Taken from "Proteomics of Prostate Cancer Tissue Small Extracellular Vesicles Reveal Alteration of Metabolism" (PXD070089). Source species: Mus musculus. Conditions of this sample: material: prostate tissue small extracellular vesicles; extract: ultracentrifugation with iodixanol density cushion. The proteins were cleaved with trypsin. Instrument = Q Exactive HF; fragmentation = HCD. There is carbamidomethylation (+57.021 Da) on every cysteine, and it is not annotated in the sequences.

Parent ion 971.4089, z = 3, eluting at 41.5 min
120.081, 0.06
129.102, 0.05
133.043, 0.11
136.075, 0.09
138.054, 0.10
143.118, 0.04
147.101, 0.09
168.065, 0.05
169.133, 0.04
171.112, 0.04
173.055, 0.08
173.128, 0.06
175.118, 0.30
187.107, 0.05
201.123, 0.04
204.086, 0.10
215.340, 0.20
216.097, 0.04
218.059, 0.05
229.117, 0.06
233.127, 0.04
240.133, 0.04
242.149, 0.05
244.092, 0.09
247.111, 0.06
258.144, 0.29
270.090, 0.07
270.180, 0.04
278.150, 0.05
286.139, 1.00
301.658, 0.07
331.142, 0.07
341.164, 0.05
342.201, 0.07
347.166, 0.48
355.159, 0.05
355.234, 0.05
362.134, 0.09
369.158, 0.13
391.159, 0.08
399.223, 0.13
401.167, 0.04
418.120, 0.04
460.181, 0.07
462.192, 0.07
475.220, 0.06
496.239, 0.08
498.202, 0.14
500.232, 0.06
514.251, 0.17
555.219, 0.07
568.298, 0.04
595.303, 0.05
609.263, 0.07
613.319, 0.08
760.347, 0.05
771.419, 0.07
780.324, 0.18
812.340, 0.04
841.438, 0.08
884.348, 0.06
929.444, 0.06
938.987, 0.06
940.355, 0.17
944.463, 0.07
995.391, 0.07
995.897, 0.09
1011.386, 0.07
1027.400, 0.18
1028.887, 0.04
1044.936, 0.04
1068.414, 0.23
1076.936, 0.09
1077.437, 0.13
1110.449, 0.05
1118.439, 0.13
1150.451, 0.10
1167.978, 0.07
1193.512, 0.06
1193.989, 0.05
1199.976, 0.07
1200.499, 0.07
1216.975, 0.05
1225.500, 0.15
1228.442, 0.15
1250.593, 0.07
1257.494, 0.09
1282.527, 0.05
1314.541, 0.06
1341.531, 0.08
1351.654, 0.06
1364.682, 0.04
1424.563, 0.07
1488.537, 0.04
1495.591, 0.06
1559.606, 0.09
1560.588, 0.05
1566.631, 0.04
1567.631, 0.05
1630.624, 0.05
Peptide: DGLLDVM[Oxidation]VGDNHAAM[Oxidation]LCGACGNFDGDR
ID confidence: very strong, 99%
Competing matches: none in contention
Chemical formula: C116H182N36O44S4; Error: +1.9 ppm; Matched intensity: 64%; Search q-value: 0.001; Source protein: Mucin-2 (Fcgbpl1, E9PVG8); Protein positions: 2529-2555; Order not shown by the fragments: D1-G2, G9-N11, A14-M15, G21-N22, G25-D26
Fragment matches: b3 (286.139), y3 (347.166), y1 (175.118), a3 (258.144), y10 (1068.414), y7 (780.324), y19^2 (1027.400), b5 (514.251), y8 (940.355), y11 (1228.442), y23-64^2 (1225.500), y20^2 isotope (1077.437), b4 (399.223), imm. C(cam) (133.043), y21^2 (1150.451), y23^2 (1257.494), y19-64^2 isotope (995.897), int. DVM[Oxidation] (362.134), y20^2 (1076.936), y14 (1559.606), b2 (173.055), b5-18 (496.239), b6 (613.319), y12 (1341.531), y5 (609.263), y22-64^2 (1167.978), y4 (462.192), y9 (1011.386), y19-64^2 (995.391), int. LCG (331.142), y22^2 (1199.976), y13-64 (1424.563), int. LLD (342.201), y14-64 (1495.591), imm. F (120.081), int. LD (229.117), int. LDVM[Oxidation] (475.220), y16^2 (884.348), int. VM[Oxidation] (247.111), b7 (760.347), int. CG (218.059), b6-18 (595.303), y15-64 isotope (1567.631), y15 (1630.624), int. GL (171.112), y15-64 (1566.631), y20-64^2 (1044.936), int. LD-28 (201.123), int. GL-28 (143.118)